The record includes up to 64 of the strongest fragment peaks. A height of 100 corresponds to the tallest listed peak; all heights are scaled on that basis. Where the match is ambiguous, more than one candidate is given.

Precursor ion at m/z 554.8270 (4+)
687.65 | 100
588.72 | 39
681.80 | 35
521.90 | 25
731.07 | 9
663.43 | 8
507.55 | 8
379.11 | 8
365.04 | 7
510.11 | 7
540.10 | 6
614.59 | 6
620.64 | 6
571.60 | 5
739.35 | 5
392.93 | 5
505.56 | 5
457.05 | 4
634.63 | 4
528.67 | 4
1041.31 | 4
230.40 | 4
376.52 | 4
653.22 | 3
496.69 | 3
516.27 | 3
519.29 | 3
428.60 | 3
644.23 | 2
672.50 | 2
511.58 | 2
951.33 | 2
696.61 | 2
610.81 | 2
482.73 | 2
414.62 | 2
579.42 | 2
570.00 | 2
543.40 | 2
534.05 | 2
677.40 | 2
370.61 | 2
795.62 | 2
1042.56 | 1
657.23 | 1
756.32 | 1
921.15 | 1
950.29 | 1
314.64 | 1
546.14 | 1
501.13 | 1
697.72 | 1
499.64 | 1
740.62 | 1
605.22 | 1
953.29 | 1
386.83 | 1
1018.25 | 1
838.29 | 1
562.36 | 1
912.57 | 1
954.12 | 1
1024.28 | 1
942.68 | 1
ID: (tmt)-RIQEVGEPSK(tmt)EEK(tmt) 0.99
Mods: a TMT 6/10/11-plex tag on the N-terminus, a TMT 6/10/11-plex tag on K10 and a TMT 6/10/11-plex tag on K13; Molecular formula: C88[13C]12H169N22[15N]3O30; Theoretical neutral mass: 2215.2781 Da; Precursor error: +0.4 ppm; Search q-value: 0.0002; Organism: Homo sapiens; Residues whose order the peaks leave open: R1-E4
Assigned peaks: y6++ = 588.72 | y8++ = 681.80 | y9++ = 731.07 | b4++ = 379.11 | y5++ = 540.10 | y2 = 505.56 | b6++ = 457.05 | y3 = 634.63 | y1 = 376.52 | y7++ = 653.22 | y4++ = 496.69 | b5++ = 428.60

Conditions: The sample material stems from Homo sapiens. Proteolytic enzyme: trypsin. Precursors were fragmented using CID; instrument: Orbitrap Fusion. Fragment tolerance: 0.5 m/z.